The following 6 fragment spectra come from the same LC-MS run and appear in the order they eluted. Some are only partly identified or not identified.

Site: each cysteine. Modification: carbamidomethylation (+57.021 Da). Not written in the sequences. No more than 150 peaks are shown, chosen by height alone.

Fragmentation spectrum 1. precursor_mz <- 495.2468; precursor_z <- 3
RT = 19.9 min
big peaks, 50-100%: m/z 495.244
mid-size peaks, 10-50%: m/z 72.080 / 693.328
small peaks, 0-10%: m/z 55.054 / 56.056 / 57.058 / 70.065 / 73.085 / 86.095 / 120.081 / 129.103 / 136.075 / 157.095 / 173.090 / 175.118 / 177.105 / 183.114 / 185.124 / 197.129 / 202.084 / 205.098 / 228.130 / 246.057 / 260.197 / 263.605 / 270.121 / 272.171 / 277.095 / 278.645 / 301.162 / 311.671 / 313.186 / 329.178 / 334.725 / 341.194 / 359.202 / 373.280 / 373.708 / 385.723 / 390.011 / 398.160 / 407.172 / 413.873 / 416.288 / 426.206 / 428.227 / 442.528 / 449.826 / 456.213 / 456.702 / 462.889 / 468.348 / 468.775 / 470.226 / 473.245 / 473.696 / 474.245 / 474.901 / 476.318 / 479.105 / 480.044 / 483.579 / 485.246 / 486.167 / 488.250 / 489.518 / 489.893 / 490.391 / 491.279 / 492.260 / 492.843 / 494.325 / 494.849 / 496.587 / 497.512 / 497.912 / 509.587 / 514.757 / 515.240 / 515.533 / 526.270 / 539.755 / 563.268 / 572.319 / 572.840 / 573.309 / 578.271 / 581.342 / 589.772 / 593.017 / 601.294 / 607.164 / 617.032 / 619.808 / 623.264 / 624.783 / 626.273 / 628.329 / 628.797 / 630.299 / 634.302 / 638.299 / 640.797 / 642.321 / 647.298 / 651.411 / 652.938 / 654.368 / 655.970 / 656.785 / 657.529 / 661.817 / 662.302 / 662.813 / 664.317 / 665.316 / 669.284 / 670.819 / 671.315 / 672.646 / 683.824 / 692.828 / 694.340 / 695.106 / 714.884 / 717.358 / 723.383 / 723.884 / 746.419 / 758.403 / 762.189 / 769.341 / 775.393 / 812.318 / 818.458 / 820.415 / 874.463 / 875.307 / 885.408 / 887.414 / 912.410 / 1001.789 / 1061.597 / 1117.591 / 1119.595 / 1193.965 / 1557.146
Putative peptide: no peptide assigned

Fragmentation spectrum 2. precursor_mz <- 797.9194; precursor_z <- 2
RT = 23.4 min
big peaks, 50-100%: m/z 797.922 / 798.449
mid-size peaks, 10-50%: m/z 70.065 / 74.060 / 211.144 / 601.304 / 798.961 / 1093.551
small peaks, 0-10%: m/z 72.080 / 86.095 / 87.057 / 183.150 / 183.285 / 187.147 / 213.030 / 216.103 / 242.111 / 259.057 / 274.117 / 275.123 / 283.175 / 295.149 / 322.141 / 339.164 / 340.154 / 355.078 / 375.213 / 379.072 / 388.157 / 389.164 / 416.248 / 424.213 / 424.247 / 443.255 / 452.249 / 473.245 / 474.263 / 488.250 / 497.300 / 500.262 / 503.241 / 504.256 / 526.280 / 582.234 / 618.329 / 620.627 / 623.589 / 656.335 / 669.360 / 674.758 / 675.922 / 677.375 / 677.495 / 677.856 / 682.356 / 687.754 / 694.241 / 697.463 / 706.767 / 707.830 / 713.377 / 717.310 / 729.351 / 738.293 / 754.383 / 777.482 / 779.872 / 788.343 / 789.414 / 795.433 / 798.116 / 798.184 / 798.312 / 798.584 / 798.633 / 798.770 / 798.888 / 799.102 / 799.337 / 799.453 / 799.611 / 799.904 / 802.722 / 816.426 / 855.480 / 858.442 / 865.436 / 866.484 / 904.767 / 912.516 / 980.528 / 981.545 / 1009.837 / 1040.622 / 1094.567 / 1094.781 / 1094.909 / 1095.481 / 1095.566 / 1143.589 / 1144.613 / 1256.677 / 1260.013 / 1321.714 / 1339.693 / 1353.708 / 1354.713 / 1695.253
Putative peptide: (+27.99)-NVPLYNAIGEHALR [0.80]
Identified fragments: 797.922 p^2, 70.065 immonium P, 682.356 y6, 980.528 y9, 789.414 p-NH3^2, 322.141 b3-NH3, 1143.589 y10, 339.164 b3, 72.080 immonium V, 677.375 y12^2, 866.484 y8, 452.249 b4, 1354.713 y12 isotope, 86.095 immonium L/I, 242.111 b2, 1353.708 y12, 795.433 y7, 729.351 b6, 1256.677 y11

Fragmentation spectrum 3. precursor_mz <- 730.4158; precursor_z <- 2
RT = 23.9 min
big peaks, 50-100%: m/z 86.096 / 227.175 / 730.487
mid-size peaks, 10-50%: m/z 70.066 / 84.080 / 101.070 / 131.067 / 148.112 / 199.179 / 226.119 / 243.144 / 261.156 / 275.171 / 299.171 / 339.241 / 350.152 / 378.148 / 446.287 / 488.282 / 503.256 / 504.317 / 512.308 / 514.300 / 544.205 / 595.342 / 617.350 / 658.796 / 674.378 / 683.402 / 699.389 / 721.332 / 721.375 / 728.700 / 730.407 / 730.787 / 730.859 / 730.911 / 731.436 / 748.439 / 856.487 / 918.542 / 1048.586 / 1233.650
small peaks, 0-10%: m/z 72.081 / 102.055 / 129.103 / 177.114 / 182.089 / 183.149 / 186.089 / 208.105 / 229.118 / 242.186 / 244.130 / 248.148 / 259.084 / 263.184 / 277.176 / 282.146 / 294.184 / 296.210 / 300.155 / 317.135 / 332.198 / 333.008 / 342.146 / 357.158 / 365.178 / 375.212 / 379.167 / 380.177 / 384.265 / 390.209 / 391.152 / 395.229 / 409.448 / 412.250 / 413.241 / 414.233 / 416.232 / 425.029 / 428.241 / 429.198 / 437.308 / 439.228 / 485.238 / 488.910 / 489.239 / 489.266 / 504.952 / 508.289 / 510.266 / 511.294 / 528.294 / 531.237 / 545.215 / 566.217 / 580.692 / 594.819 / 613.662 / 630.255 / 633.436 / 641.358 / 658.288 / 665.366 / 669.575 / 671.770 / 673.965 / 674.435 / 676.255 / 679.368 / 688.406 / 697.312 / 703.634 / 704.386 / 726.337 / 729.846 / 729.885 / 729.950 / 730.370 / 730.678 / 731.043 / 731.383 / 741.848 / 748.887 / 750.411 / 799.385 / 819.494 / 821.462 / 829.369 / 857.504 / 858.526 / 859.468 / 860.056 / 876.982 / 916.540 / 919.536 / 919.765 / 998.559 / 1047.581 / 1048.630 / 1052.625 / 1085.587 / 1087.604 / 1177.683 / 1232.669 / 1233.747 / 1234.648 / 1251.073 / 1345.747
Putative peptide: ILGQ(+0.98)EVAFININK [0.85] / ILGQEVAFININK picked at isotope +1 [0.05]
A deamidated peptide is hard to tell from a heavier isotope of the unmodified one.
Theoretical neutral mass: 1458.8082 Da | Bond coverage: 7 of 12
Identified fragments for the leading candidate: 86.096 immonium L/I, 227.175 b2, 199.179 a2, 1233.650 y11, 488.282 y4, 243.144 y2-H2O, 918.542 y8, 261.156 y2, 748.439 y6, 84.080 immonium K-NH3, 395.229 b4-H2O, 1234.648 y11 isotope, 102.055 immonium E, 413.241 b4, 429.198 internal LGQ(+0.98)E, 332.198 internal AFI, 244.130 y2-NH3, 129.103 y1-H2O, 641.358 b6, 300.155 internal LGQ(+0.98), 1047.581 y9, 72.081 immonium V

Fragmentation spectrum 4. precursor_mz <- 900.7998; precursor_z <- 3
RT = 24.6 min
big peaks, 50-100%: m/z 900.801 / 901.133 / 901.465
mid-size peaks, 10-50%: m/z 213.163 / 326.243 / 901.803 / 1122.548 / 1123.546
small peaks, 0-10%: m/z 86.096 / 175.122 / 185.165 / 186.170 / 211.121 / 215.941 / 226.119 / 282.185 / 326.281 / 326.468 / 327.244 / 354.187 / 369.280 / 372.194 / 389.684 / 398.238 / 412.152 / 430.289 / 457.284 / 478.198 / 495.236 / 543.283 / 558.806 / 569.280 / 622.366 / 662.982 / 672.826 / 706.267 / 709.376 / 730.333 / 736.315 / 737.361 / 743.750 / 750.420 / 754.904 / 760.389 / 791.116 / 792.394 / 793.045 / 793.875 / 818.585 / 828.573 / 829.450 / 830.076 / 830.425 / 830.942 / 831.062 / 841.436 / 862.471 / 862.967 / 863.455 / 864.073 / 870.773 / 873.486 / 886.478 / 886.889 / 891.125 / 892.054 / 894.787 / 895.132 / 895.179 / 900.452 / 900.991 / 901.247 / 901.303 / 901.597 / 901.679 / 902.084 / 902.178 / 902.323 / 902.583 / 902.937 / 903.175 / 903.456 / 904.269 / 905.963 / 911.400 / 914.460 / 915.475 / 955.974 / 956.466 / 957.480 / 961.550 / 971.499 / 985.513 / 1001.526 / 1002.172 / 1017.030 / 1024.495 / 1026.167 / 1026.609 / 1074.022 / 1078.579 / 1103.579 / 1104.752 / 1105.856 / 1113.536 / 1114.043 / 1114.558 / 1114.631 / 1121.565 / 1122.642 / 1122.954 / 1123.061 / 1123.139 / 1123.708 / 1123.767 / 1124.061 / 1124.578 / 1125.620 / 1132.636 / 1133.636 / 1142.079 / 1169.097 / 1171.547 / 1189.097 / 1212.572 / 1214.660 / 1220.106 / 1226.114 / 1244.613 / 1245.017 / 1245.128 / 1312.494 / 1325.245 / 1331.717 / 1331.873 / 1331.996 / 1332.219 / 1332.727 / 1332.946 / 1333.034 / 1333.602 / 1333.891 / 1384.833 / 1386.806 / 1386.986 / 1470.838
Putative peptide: IVLMPVHTDADIDKIQLEIQAGSR, carrying a potassium ion in place of a proton (+37.956 Da) at an undetermined site [0.90]
Identified fragments: 901.133 p^3 isotope, 900.801 p^3, 901.465 p^3 2nd isotope, 901.803 p^3 3rd isotope, 326.243 b3, 213.163 b2, 1122.548 y20^2, 1113.536 y20-H2O^2, 830.076 y22^3, 86.096 immonium L/I, 185.165 a2, 1244.613 y22^2, 372.194 y4-H2O, 760.389 y7, 327.244 b3 isotope, 1220.106 b22^2, 914.460 b16^2, 894.787 p-H2O^3, 754.904 y13^2, 1114.043 y20-H2O^2 isotope, 1024.495 y18^2, 793.875 b14^2, 1114.631 y10, 175.122 y1, 1074.022 y19^2, 186.170 a2 isotope, 841.436 b15-H2O^2, 955.974 y17^2, 1001.526 y9, 457.284 b4, 873.486 y8

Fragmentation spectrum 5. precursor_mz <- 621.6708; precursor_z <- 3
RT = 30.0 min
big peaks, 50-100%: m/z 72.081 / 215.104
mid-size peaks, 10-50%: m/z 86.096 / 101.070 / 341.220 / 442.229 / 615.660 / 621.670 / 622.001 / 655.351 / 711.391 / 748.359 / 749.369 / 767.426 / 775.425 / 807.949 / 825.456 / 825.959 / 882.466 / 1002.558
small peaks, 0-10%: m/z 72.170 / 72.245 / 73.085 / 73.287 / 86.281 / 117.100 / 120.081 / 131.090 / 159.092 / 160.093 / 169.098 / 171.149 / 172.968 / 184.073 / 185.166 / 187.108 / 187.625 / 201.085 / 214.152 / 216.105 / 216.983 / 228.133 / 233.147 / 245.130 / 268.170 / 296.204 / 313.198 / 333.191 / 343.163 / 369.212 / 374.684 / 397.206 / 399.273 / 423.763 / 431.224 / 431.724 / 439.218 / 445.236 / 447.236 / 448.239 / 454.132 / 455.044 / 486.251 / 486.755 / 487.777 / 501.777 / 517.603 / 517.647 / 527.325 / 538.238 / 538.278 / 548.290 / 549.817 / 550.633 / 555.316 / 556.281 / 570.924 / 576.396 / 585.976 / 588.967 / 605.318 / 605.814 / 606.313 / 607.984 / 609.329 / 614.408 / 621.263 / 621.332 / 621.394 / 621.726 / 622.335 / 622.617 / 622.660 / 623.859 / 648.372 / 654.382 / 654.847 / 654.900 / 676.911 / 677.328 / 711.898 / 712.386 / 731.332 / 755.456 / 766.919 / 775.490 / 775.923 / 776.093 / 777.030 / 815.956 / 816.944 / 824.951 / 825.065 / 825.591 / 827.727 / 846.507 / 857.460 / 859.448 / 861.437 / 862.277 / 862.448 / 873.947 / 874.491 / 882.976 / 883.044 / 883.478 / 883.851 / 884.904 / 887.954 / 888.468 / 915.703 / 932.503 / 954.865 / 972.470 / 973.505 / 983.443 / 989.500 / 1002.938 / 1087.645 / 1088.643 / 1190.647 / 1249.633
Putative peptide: no peptide assigned

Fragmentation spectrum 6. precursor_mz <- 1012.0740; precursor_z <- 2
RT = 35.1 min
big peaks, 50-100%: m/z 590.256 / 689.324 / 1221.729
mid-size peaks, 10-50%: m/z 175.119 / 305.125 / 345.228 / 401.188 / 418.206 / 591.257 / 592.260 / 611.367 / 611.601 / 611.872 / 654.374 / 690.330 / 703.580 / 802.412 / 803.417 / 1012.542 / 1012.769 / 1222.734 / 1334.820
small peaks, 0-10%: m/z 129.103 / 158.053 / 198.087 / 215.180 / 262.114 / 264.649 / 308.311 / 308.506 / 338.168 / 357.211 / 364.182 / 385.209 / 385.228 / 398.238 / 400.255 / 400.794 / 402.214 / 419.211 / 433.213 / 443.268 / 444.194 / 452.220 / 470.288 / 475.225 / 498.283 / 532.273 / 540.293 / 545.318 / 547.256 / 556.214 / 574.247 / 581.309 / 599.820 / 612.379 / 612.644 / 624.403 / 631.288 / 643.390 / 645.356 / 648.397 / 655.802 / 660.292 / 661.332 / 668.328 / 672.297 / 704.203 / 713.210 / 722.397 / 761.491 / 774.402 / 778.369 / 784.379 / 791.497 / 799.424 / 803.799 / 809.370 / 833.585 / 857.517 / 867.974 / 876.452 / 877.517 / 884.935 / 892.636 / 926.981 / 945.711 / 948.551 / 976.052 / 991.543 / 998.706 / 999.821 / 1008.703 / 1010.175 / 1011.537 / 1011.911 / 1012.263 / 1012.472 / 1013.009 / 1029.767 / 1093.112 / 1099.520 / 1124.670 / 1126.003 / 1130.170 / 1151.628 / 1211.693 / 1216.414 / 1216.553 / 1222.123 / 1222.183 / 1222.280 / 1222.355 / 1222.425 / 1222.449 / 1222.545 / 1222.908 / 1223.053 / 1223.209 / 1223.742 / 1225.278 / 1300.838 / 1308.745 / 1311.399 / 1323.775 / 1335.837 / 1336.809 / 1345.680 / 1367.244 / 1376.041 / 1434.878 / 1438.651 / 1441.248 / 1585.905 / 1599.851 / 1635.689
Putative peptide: (+43.01)-NFLGDVIPPGITIVAQAVR [0.90]
Theoretical neutral mass: 2022.1262 Da | Bond coverage: 11 of 18
Identified fragments: 1221.729 y12, 689.324 b6, 590.256 b5, 305.125 b2, 611.367 y12^2, 802.412 b7, 418.206 b3, 591.257 b5 isotope, 611.872 y12^2 isotope, 690.330 b6 isotope, 803.417 b7 isotope, 401.188 b3-NH3, 1334.820 y13, 592.260 b5 2nd isotope, 345.228 y3, 175.119 y1, 661.332 a6, 643.390 y6, 385.209 internal LGDV, 1124.670 y11, 857.517 y8, 419.211 b3 isotope, 475.225 b4, 672.297 b6-NH3, 612.379 y12^2 2nd isotope

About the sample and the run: Enzyme: trypsin. Fragmentation was carried out by CID.